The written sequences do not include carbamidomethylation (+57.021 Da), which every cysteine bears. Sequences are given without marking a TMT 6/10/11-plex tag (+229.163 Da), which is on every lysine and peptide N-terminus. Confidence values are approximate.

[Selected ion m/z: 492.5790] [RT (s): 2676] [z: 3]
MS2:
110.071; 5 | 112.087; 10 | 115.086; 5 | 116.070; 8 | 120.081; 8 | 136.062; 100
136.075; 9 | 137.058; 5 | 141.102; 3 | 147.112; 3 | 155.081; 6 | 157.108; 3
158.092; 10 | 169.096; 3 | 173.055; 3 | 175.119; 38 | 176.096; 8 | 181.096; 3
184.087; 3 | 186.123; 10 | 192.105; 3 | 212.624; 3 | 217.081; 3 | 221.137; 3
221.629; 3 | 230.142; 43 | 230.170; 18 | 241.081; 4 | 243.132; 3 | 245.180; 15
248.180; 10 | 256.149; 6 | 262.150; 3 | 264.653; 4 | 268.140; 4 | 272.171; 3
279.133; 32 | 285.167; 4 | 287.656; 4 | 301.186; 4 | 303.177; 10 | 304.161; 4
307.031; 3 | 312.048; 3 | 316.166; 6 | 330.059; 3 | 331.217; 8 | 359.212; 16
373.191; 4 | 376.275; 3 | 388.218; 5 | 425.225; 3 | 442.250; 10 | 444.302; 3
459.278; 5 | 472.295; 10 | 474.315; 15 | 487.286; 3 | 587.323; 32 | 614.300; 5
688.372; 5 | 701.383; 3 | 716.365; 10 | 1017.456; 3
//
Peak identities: 175.119: y1 +R, 331.217: y2 +R, 459.278: y3 +Q, 230.142: y3++, 287.656: y4++ +N[+0.9840], 316.166: y5++ +G, 359.212: b1 +E, 472.295: b2 +L, 587.323: b3 +D, 716.365: b4 +E, 1017.456: b7 +EGN[+0.9840], 157.108: y1-H2O, 158.092: y1-NH3, 442.250: y3-NH3, 221.629: y3-NH3++, 614.300: y5-NH3, 444.302: a2, 688.372: a4, 112.087: R-NH3 immonium, 230.170: intact tag
Candidates:
1) ELDEEGN[+0.9840]QRR | firm
Modifications: deamidation on N7
Precursor mass error: -4.3 ppm
Share of listed intensity explained: 41%
Bond coverage: 9 of 9
From protein: Rho-associated protein kinase 1 (ROCK1, Q13464)
Location: 466-475
Stretches of unproven order: none

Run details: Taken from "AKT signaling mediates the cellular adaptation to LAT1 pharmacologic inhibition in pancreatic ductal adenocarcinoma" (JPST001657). Derived from Homo sapiens. Sample details: strain: MIA PaCa-2; material: cells. The peptides result from digestion with trypsin. Instrument | Q Exactive.